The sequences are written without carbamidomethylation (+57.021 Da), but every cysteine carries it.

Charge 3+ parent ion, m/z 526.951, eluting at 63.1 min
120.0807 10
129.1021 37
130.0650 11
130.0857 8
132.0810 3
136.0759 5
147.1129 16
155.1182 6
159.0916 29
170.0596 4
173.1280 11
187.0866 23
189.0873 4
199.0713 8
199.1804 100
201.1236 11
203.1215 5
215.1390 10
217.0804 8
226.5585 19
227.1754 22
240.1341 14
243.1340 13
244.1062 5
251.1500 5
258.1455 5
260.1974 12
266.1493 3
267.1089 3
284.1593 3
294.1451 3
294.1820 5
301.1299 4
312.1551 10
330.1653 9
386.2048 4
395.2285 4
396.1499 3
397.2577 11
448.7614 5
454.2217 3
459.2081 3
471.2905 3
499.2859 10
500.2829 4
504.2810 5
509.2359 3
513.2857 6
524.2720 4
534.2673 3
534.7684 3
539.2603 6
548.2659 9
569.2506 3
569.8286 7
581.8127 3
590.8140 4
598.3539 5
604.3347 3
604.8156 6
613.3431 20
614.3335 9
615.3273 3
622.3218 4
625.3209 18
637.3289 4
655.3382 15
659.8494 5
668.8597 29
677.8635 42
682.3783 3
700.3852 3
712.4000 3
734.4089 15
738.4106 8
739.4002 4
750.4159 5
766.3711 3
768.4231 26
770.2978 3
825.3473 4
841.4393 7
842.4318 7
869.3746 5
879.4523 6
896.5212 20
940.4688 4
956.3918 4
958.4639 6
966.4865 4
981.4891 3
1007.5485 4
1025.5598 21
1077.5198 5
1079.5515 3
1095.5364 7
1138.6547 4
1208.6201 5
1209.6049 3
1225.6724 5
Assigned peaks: 147.1129 y(1) +K, 294.1820 y(2) +F, 395.2285 y(3) +T, 524.2720 y(4) +E, 625.3209 y(5) +T, 738.4106 y(6) +L, 981.4891 y(8) +NE, 258.1455 b(2) +KE, 386.2048 b(3) +Q, 499.2859 b(4) +L, 598.3539 b(5) +V, 712.4000 b(6) +N, 841.4393 b(7) +E, 129.1021 y(1)-H2O, 130.0857 y(1)-NH3, 240.1341 b(2)-H2O, 471.2905 a(4), 120.0807 immonium F
Candidate sequences:
- KEQLVNELTETFK 0.90
Mods: none
Elemental formula: C70H115N17O24
Matched intensity: 18%
Bond coverage: 11 of 12
Protein's organism: Fervidobacterium pennivorans
Neutral mass: 1577.831 Da
Termini: one end was not made by the enzyme
Stretches of unproven order: K1-E2

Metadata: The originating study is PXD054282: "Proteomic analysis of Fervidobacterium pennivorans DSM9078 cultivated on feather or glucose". Sample organism: Fervidobacterium pennivorans DSM 9078. Sample details: strain: DSM 9078; genome: CP003260. Protease: trypsin. Instrument used: Orbitrap Exploris 480.